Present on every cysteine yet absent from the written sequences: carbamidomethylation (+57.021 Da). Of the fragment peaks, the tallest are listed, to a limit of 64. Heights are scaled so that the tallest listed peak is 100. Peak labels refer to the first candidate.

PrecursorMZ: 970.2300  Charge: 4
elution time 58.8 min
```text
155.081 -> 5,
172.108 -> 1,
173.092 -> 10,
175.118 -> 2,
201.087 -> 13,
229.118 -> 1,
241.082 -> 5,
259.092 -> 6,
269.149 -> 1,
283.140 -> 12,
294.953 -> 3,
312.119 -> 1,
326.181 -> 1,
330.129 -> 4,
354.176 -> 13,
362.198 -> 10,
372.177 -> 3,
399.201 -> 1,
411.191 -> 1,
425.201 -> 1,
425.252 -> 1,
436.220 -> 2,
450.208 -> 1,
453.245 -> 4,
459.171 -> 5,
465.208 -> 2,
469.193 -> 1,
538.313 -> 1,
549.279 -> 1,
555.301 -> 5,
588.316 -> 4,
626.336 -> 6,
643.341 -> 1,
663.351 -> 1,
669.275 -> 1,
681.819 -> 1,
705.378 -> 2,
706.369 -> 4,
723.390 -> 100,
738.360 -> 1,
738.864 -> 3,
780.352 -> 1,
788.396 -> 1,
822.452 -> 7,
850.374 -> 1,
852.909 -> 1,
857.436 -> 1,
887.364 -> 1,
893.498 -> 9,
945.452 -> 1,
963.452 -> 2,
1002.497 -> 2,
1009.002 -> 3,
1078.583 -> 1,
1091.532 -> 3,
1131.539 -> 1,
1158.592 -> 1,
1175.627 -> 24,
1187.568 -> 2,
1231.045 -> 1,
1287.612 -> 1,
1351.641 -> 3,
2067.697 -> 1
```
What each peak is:
155.08: int(PG)
173.09: a2
175.12: y1
201.09: b2
229.12: int(LD)
241.08: int(EE-H2O)
259.09: int(EE)
269.15: y5-H2O++
283.14: int(QPG)
312.12: b3-H2O
330.13: b3
354.18: int(PGQA)
362.20: y7++
372.18: int(EEL)
450.21: int(PAGSH)
453.25: int(PGQAV)
459.17: b4
465.21: int(PTHE)
549.28: int(PAGSHV)
555.30: y5
588.32: y12++
626.34: y6
643.34: y13-H2O++
669.28: b6-H2O
705.38: y7-H2O
706.37: y7-NH3
723.39: y7
822.45: y8
887.36: b8
893.50: y9
1078.58: y11
1158.59: y12-NH3
1175.63: y12
1287.61: b22++
1351.64: b23++
Rank 1: AEEELDAEVLEVFHPTHEWQALQPGQAVPAGSHVR with an M+1 precursor [probable]
Calculated mass: 3875.8867 Da | Share of listed intensity explained: 86% | Protein: Nucleotide exchange factor SIL1 (SIL1, Q9H173) | Residues: 58-92 | Species: Homo sapiens

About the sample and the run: Sample organism: Homo sapiens. The protease used was trypsin. Fragmented using HCD.